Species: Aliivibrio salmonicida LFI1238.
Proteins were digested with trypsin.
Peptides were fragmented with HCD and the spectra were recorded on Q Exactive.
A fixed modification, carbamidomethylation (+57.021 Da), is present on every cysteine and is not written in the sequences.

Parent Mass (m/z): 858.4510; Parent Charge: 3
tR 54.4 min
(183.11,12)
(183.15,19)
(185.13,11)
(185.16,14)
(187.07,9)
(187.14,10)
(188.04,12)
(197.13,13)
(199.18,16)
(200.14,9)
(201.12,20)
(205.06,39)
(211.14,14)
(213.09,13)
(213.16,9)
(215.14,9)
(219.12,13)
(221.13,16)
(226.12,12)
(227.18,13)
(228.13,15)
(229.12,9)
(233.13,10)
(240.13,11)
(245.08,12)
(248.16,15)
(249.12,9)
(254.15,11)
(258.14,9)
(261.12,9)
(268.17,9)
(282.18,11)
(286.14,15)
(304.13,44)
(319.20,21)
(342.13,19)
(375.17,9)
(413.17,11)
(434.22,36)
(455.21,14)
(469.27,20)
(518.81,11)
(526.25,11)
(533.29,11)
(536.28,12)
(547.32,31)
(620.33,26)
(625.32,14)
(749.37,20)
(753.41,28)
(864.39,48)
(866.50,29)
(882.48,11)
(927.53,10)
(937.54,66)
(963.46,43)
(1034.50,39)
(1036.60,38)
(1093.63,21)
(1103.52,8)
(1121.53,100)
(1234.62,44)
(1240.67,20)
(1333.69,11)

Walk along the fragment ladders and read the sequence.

The 3+ precursor at m/z 858.4510 corresponds to a neutral mass of 2572.331 Da.

y series, C-terminal residue first, counted from water plus a proton (19.018):
y2 248.16: +229.14 = a gap (could be K + T, in either order)
y3 319.20: +71.04 = A
y4 434.22: +115.02 = D
y5 533.29: +99.07 = V
y6 620.33: +87.04 = S
y7 749.37: +129.04 = E
y8 864.39: +115.02 = D
y9 963.46: +99.07 = V
y10 1034.50: +71.04 = A
y11 1121.53: +87.03 = S
y12 1234.62: +113.09 = L/I
y13 1333.69: +99.07 = V
Step from the final y ion to the whole peptide (MH+): 1239.65 = an unresolved gap

Series: b; read from: N-terminus; start: a proton (1.007):
b(n) 753.41: +752.40 = an unresolved gap
b(n) 866.50: +113.09 = L/I
b(n) 937.54: +71.04 = A
b(n) 1036.60: +99.06 = V
b(n) 1093.63: +57.03 = G
b(n) 1240.67: +147.04 = M(+15.99)

Combined: (752.40 Da)LAVGM[Oxidation]VLSAVDESVDA(229.14 Da). These steps give only the mass of each gap. Read L as L or I.

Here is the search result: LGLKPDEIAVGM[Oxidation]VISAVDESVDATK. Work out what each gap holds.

752.40: LGLKPDE, 752.407 by calculation
229.14: TK, 229.143 by calculation
Whole peptide: calculated 2572.331 Da, measured 2572.331.

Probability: 99%
Matched peaks:
* 248.16 = y2 +TK
* 319.20 = y3 +A
* 434.22 = y4 +D
* 533.29 = y5 +V
* 620.33 = y6 +S
* 749.37 = y7 +E
* 864.39 = y8 +D
* 963.46 = y9 +V
* 1034.50 = y10 +A
* 1121.53 = y11 +S
* 1234.62 = y12 +I
* 1333.69 = y13 +V
* 753.41 = b7
* 866.50 = b8 +I
* 937.54 = b9 +A
* 469.27 = b9^2
* 1036.60 = b10 +V
* 518.81 = b10^2
* 1093.63 = b11 +G
* 547.32 = b11^2
* 1240.67 = b12 +M[Oxidation]
* 258.14 = y5-H2O^2
* 1103.52 = y11-H2O
* 183.11 = IS-H2O internal
* 185.13 = IA internal
* 185.16 = VI-CO internal
* 187.07 = DA internal
* 201.12 = IS internal
* 205.06 = GM[Oxidation] internal
* 213.09 = PD internal
* 213.16 = VI internal
* 228.13 = AVG internal
* 245.08 = DE internal
* 286.14 = AVD internal
* 304.13 = VGM[Oxidation] internal
* 342.13 = PDE internal
* 375.17 = AVGM[Oxidation] internal
* 455.21 = PDEI internal
* 526.25 = PDEIA internal
* 625.32 = PDEIAV internal